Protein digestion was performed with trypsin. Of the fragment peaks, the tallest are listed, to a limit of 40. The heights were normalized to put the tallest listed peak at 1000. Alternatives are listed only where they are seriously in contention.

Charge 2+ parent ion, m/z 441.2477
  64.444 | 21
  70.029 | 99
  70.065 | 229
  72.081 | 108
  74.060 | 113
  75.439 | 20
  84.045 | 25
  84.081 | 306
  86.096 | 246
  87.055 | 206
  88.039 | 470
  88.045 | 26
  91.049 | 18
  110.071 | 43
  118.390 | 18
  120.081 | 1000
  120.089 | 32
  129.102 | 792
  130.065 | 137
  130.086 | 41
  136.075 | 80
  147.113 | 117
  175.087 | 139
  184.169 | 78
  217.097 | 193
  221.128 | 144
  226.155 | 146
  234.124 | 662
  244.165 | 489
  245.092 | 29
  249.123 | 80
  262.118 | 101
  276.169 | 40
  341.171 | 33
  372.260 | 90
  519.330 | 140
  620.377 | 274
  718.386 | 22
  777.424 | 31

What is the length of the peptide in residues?
The peptide has 7 residues.

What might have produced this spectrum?
NFTFKPK 99%

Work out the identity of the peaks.
147.113  y1
244.165  y2
372.260  y3
519.330  y4
620.377  y5
262.118  b2
129.102  y1-H2O
130.086  y1-NH3
226.155  y2-H2O
245.092  b2-NH3
87.055  a1
234.124  a2
221.128  int(FT-CO)
249.123  int(FT)
276.169  int(FK)
70.065  immonium P
74.060  immonium T
84.081  immonium K-NH3
120.081  immonium F

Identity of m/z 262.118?
m/z 262.118 is due to b2, that is, the first 2 residues (NF), charge 1+.

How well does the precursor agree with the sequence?
+0.2 ppm, based on a calculated m/z of 441.2476.

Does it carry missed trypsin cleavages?
None were missed.